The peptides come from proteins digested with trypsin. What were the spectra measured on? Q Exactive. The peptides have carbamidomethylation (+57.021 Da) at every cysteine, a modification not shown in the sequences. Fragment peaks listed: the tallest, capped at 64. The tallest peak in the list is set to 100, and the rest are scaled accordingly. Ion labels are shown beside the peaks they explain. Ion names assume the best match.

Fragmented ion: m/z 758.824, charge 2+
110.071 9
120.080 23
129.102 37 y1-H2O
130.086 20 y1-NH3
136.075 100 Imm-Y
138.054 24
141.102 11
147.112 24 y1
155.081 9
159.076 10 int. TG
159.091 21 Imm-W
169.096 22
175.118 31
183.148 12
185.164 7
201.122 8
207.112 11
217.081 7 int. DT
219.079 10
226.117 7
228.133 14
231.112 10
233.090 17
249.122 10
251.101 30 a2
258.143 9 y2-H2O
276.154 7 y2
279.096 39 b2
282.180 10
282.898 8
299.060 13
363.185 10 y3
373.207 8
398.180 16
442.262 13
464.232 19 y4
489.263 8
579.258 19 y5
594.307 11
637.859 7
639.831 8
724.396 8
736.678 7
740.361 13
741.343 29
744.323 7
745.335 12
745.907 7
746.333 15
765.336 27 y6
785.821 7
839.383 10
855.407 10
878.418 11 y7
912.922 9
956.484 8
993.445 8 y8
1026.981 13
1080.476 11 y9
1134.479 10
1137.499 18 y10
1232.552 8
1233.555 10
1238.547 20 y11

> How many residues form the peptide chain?
13 amino acid residues.

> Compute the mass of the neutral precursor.
Applying (m/z − 1.00728) × 2 yields 1515.633 Da.

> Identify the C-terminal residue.
Lysine (K).

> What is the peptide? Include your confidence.
YDTGSDLWDTSEK
Confidence: 0.99

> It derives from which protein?
phosphoinositide 5-phosphatase (INPP5B, A0A671WVG0), residues 499 to 511.

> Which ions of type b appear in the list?
b2.

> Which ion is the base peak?
The signal at m/z 136.075 is annotated Imm-Y: the immonium ion of tyrosine.